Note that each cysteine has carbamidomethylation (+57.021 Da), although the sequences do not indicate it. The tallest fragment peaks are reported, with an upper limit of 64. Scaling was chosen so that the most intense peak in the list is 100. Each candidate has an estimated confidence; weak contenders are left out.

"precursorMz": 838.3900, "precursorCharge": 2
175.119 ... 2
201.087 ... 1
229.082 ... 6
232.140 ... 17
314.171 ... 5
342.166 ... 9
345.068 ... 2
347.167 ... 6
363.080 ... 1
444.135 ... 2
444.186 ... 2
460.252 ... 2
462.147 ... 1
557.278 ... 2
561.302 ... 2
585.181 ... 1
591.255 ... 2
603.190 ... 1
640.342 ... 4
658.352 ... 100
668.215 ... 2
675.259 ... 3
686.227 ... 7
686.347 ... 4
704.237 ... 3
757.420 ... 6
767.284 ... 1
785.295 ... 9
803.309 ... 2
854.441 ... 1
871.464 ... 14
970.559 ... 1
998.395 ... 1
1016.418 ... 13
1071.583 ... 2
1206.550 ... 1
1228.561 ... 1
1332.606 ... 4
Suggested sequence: (+43.01)-ALCGCTVNVPTLDGR (probable)
Modifications: carbamylation on the N-terminus
Monoisotopic mass: 1674.7818 Da
Precursor mass error: -9.7 ppm
Bond coverage: 9 of 14
Measured neutral mass: 1674.765 Da
Fragment ions:
y(6)	658.352
y(2)	232.140
y(8)	871.464
y(3)	347.167
y(7)	757.420
y(6)-H2O	640.342
y(4)	460.252
y(10)	1071.583
y(5)	561.302
y(1)	175.119
y(8)-NH3	854.441

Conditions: Species sampled: Homo sapiens. Fragmentation used: HCD.